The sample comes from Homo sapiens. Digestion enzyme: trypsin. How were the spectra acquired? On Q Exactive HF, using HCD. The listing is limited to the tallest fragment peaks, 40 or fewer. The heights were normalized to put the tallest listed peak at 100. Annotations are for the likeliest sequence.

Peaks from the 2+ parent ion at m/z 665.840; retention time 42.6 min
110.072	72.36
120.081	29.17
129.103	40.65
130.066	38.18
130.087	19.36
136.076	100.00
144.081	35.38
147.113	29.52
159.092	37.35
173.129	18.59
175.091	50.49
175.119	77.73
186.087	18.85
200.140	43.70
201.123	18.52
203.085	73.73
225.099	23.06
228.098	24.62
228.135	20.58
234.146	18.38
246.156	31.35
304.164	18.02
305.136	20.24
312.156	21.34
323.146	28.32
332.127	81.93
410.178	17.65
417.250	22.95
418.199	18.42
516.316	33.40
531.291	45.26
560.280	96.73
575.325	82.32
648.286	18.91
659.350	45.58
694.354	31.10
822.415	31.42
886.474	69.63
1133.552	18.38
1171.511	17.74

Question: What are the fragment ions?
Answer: y1+ 147.113; y2+ 234.146; y5+ 575.325; y8+ 886.474; b2+ 203.085; b3+ 332.127; y1-H2O+ 129.103; y1-NH3+ 130.087; a2+ 175.091; internal PVD 312.156

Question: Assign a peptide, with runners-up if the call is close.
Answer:
1) MAELPVDPMLSK, probability 99%